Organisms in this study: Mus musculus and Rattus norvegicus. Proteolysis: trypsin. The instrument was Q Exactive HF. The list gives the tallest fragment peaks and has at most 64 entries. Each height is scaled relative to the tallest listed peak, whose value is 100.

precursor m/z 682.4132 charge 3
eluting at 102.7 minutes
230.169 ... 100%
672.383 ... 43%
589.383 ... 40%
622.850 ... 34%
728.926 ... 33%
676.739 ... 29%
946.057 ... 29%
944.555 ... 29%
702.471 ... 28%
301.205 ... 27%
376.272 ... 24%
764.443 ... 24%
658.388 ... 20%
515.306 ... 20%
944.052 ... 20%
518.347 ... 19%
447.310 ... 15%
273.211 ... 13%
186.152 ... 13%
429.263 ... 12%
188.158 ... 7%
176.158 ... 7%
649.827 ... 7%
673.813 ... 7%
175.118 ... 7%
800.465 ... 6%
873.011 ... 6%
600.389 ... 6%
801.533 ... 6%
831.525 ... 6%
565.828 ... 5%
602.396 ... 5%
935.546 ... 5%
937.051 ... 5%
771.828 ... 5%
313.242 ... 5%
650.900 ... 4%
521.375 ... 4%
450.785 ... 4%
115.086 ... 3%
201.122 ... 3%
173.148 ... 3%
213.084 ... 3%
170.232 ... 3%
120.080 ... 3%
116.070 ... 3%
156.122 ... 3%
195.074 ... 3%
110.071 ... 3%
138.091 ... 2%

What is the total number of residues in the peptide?
Number of residues: 13.

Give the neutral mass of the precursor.
First m/z − 1.00728, then × 3: 2044.218 Da.

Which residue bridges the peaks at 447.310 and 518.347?
That is a gap of 71.037, so it matches alanine (A) (residue mass 71.037).

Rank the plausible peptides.
  [+229.1629]-AQNK[+229.1629]ETNVLAAAK[+229.1629] - 99%

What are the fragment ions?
{"230.169": "cleaved tag", "273.211": "a1", "301.205": "b1", "376.272": "y1", "429.263": "b2", "447.310": "y2", "450.785": "b4^2", "515.306": "b5^2", "518.347": "y3", "565.828": "b6^2", "589.383": "y4", "622.850": "b7^2", "672.383": "b8^2", "676.739": "parent-NH3^3", "702.471": "y5", "728.926": "b9^2", "764.443": "b10^2", "800.465": "y11-NH3^2", "801.533": "y6", "873.011": "y12^2"}

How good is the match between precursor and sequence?
The calculated value is m/z 682.4156, and the resulting error is -3.5 ppm.